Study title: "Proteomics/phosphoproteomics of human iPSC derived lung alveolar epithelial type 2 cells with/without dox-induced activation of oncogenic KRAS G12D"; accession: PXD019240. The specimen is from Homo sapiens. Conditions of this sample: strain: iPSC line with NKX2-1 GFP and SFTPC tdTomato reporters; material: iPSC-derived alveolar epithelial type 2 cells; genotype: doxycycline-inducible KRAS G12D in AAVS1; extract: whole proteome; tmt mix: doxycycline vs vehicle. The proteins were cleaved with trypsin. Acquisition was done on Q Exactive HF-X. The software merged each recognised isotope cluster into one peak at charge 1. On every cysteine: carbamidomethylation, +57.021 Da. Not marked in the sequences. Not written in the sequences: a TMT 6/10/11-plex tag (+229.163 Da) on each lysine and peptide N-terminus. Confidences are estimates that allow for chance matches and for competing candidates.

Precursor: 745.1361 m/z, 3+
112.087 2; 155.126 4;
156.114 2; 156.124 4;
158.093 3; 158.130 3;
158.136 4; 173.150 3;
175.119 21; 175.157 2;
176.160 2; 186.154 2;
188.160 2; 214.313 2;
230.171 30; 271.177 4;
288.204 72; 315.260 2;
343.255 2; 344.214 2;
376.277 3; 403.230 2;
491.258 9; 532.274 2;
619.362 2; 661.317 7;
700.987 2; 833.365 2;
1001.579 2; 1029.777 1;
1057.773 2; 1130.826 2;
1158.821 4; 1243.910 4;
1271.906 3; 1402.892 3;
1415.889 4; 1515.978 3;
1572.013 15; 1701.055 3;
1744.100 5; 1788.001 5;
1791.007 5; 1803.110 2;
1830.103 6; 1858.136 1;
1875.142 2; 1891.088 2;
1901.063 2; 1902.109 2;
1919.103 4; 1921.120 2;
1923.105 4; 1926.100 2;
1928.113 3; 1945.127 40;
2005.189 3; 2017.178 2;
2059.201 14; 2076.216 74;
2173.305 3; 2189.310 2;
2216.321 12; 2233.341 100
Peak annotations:
mz,ion
376.277,y1 +K
619.362,y3 +NE
1402.892,b6
1515.978,b7 +L
1858.136,b10 +VNE
230.171,whole tag
Interpretation: SLKEKELVNEK 0.90
Formula: C89[13C]16H181N19[15N]4O28; Calculated mass: 2232.3865 Da; Mass error: +0.0 ppm; Protein match: Early endosome antigen 1 (EEA1, Q15075); Residues: 1113-1123; Observed mass: 2232.386 Da; Stretches of unproven order: S1-E6, N9-E10